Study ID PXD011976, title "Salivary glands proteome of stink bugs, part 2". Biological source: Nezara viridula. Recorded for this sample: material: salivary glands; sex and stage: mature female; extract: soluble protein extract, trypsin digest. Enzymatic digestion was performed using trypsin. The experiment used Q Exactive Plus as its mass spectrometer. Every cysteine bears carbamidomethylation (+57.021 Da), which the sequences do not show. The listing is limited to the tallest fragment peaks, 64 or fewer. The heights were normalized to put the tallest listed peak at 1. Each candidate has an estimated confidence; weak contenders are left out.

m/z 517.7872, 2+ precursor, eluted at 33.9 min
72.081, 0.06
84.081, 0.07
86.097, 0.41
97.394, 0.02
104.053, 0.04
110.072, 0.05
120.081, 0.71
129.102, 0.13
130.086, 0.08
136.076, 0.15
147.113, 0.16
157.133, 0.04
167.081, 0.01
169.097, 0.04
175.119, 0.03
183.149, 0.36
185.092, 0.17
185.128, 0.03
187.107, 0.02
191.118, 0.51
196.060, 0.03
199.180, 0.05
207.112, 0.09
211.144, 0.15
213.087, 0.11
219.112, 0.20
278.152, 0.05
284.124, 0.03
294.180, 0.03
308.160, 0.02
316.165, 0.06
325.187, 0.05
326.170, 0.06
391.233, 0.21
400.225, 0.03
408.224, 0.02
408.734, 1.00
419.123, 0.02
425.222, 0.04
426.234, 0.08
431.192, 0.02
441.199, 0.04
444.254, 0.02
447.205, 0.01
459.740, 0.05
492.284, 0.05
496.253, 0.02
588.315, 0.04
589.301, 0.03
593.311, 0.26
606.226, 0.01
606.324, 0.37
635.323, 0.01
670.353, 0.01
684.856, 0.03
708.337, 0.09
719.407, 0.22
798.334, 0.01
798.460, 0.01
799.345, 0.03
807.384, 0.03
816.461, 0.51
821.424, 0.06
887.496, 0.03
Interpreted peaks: 147.11 is y1, 294.18 is y2, 391.23 is y3, 492.28 is y4, 606.32 is y5, 719.41 is y6, 816.46 is y7, 408.73 is y7²⁺, 887.50 is y8, 444.25 is y8²⁺, 219.11 is b2, 316.17 is b3, 129.10 is y1-H2O, 130.09 is y1-NH3, 588.32 is y5-H2O, 589.30 is y5-NH3, 191.12 is a2, 169.10 is AP internal, 183.15 is PI-CO internal, 211.14 is PI internal, 325.19 is PIN internal, 426.23 is PINT internal, 670.35 is PINTPF internal, 84.08 is immonium K-NH3, 86.10 is immonium L/I, 120.08 is immonium F
Call: FAPINTPFK
Confidence: 99%
PTMs: none; Precursor mass error: +0.2 ppm; Matched intensity: 75%; Backbone bonds with an ion: 8 of 8; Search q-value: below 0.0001; Source protein: Acyltransferase (NEZAVI_LOCUS15214, A0A9P0HR68); Species: Nezara viridula; Neutral mass: 1033.560 Da; Order not shown by the fragments: none
Likely interfering peptide: DPLDPAFMK (2+, m/z 517.26): 213.09 is b2, 278.15 is y2, 326.17 is b3, 425.22 is y3, 441.20 is b4, 593.31 is y5, 708.34 is y6, 821.42 is y7